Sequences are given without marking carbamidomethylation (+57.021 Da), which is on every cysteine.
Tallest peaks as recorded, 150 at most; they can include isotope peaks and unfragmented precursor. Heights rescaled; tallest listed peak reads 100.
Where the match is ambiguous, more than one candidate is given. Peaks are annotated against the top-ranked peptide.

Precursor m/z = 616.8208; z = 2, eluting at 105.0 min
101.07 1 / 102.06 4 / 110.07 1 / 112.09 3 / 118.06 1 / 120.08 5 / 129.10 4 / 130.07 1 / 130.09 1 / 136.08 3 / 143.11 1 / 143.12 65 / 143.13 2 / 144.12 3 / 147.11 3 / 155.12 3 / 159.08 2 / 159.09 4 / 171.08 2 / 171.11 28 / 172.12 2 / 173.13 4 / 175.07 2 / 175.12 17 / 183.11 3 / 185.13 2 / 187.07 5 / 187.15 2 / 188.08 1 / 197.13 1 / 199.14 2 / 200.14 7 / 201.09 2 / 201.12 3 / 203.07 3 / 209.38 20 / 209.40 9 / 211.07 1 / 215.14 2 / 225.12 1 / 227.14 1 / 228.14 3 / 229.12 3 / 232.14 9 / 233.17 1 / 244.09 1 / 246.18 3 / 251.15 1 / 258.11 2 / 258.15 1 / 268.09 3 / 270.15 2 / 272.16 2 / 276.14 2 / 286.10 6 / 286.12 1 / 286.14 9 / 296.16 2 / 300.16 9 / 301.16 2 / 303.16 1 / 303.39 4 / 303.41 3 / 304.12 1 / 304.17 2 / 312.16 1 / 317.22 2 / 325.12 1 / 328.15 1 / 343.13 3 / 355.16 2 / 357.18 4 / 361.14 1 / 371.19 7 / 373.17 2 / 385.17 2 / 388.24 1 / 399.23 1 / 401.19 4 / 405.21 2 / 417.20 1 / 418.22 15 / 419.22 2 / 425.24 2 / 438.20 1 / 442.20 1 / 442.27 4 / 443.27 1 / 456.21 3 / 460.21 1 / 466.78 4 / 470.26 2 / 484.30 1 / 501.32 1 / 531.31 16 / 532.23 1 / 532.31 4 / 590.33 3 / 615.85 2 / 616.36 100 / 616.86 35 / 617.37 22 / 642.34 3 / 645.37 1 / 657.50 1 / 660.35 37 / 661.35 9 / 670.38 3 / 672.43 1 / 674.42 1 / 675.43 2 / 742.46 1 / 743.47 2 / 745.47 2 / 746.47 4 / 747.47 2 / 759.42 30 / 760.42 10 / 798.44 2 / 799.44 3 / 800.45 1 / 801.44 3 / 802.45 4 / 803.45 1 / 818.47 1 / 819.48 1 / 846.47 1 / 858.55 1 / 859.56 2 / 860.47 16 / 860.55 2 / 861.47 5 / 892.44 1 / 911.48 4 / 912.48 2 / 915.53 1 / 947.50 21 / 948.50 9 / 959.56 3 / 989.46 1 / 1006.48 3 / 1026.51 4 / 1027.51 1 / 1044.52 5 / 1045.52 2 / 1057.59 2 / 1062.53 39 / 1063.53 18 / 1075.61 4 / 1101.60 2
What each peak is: 175.12 -> y1 | 232.14 -> y2 | 418.22 -> y3 | 531.31 -> y4 | 660.35 -> y5 | 759.42 -> y6 | 860.47 -> y7 | 947.50 -> y8 | 1062.53 -> y9 | 171.11 -> b2 | 286.14 -> b3 | 373.17 -> b4 | 401.19 -> y3-NH3 | 642.34 -> y5-H2O | 1044.52 -> y9-H2O | 355.16 -> b4-H2O | 456.21 -> b5-H2O | 143.12 -> a2 | 258.15 -> a3 | 173.13 -> internal-TV-CO | 175.07 -> internal-DS-CO | 183.11 -> internal-TV-H2O | 201.12 -> internal-TV | 203.07 -> internal-DS | 229.12 -> internal-ID | 286.10 -> internal-DST-H2O | 304.12 -> internal-DST | 417.20 -> internal-IDST | 102.06 -> immonium E | 112.09 -> immonium R-NH3 | 159.09 -> immonium W | 144.12 -> a2 isotope | 172.12 -> b2 isotope | 419.22 -> y3 isotope | 532.31 -> y4 isotope | 661.35 -> y5 isotope | 760.42 -> y6 isotope | 861.47 -> y7 isotope | 948.50 -> y8 isotope | 1045.52 -> y9-H2O isotope | 1063.53 -> y9 isotope
ID: GIDSTVEIWGR
Conf.: confident, 99%
Other contenders: none
Calculated mass: 1231.6197 Da; Error: +6.0 ppm; Intensity explained: 51%; Bond coverage: 9 of 10; Measured neutral mass: 1231.627 Da; Order not shown by the fragments: G1-I2

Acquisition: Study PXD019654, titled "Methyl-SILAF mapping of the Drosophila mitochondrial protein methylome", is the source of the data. This one is from Drosophila melanogaster. Digestion enzyme: trypsin. Fragment ions were generated by HCD.